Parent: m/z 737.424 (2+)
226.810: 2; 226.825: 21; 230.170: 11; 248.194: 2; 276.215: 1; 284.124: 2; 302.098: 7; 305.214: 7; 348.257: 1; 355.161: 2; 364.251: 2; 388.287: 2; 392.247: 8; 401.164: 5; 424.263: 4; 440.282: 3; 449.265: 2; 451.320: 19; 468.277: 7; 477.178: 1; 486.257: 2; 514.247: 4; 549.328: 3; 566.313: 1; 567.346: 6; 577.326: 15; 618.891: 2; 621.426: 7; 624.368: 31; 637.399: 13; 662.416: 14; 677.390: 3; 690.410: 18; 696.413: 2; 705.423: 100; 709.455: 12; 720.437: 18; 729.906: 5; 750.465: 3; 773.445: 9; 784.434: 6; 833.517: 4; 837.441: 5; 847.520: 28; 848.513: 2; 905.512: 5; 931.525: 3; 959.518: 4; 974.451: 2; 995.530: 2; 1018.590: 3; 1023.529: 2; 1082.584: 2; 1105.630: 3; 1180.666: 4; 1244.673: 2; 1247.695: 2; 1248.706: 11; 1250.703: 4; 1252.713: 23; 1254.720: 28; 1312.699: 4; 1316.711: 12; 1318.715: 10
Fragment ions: 451.320 y1+ | 637.399 y2+ | 784.434 y3+ | 392.247 b1+ | 449.265 b2+ | 577.326 b3+ | 690.410 b4+ | 837.441 b5+ | 1023.529 b6+ | 720.437 y3-CH4SO+ | 833.517 y4-CH4SO+ | 773.445 b5-CH4SO+ | 364.251 a1+ | 549.328 a3+ | 662.416 a4+ | 995.530 a6+ | 705.423 p-CH4SO++ | 305.214 whole tag
Leading candidate: (+304.21)-SGQIM(+15.99)WK(+304.21)
Estimated confidence: 99%
Mods: a TMTpro tag on the N-terminus, oxidation on M5 and a TMTpro tag on K7
Calculated monoisotopic mass: 1472.8307 Da
Cleavages seen: 6 of 6
Measured neutral mass: 1472.833 Da
Order not shown by the fragments: none

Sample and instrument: Proteins were subjected to digestion with trypsin. Data acquired on Orbitrap Fusion Lumos.